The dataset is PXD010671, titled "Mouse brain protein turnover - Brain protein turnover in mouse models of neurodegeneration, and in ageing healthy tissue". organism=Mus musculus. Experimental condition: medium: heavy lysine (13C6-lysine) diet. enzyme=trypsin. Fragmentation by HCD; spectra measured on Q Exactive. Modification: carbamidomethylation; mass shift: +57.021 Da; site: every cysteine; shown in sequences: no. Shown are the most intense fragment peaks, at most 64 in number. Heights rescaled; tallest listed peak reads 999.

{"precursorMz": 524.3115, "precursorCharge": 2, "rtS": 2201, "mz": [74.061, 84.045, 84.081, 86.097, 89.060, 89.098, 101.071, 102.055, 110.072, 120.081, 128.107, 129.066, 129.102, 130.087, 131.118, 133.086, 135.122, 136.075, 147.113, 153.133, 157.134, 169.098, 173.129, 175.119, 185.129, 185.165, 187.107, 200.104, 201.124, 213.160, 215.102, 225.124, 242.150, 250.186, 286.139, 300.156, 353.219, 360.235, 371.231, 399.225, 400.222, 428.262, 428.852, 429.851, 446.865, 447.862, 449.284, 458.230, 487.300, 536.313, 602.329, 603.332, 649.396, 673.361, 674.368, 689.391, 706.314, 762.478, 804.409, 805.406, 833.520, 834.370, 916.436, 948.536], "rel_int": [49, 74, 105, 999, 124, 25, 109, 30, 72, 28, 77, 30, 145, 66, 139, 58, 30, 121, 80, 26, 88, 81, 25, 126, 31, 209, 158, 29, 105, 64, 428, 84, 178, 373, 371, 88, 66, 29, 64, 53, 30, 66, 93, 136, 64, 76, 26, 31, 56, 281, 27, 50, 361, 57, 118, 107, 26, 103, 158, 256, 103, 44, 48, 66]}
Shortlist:
  VDALLSAQPK(+6)	0.99
Modified residues: a heavy SILAC label on K10
Formula: C40[13C]6H80N12O15
Theoretical neutral mass: 1046.6067 Da
Backbone bonds with an ion: 8 of 9
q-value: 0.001
Observed mass: 1046.608 Da
Annotated peaks:
153.133 y1
250.186 y2
449.284 y4
536.313 y5
649.396 y6
762.478 y7
833.520 y8
948.536 y9
215.102 b2
286.139 b3
399.225 b4
135.122 y1-H2O
360.235 y3-H2O
187.107 a2
371.231 a4
157.134 int AL-CO
173.129 int LS-CO
185.129 int AL
200.104 int AQ
201.124 int LS
300.156 int DAL
84.045 immonium Q-NH3
86.097 immonium L/I
101.071 immonium Q